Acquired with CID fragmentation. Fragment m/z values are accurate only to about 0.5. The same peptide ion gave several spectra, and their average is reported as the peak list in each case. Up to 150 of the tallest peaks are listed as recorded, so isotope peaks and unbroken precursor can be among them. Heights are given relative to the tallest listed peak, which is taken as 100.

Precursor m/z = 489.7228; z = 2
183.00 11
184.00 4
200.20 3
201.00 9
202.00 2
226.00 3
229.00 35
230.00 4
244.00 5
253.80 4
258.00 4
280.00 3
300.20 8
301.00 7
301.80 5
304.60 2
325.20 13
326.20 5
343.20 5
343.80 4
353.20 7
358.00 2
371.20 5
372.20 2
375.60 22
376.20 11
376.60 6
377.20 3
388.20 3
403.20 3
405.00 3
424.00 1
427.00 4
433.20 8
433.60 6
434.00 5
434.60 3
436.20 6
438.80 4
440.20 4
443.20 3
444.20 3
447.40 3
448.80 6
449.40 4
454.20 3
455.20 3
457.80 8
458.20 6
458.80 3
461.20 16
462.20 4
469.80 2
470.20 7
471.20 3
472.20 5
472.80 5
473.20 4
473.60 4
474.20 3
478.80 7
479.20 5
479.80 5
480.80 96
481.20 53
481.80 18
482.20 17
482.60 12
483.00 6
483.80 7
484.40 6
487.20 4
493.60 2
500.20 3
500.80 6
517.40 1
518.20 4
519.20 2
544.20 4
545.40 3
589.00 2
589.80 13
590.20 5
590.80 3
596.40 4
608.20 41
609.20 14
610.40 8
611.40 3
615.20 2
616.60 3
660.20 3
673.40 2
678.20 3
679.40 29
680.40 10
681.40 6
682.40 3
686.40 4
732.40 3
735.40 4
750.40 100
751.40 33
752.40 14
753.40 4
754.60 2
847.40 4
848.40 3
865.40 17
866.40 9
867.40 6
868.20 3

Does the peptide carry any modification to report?
Yes. On the peptide: oxidation on M5 and carbamidomethylation on C6.

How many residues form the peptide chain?
It has 9 residues.

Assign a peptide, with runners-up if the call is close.
IDAAM[Oxidation]C[Carbamidomethyl]GPK
Probability: 99%

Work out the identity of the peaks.
y7 750.40
parent-18^2+ 480.80
y5 608.20
b2 229.00
y7 13C 751.40
y6 679.40
y7^2+ 375.60
y8 865.40
y4 461.20
y5 13C 609.20
y6 13C 680.40
y8 13C 866.40
a2 201.00
b3 300.20
b4-18 353.20
b4 371.20
b5 518.20
y8-18 847.40
y4 13C 462.20
b7 735.40
b5-18 500.20
b6 678.20
b4 13C 372.20

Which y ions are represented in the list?
y4, y5, y6, y7 and y8.

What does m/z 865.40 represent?
The m/z 865.40 peak is y8, meaning the last 8 residues (DAAMCGPK), charge 1+.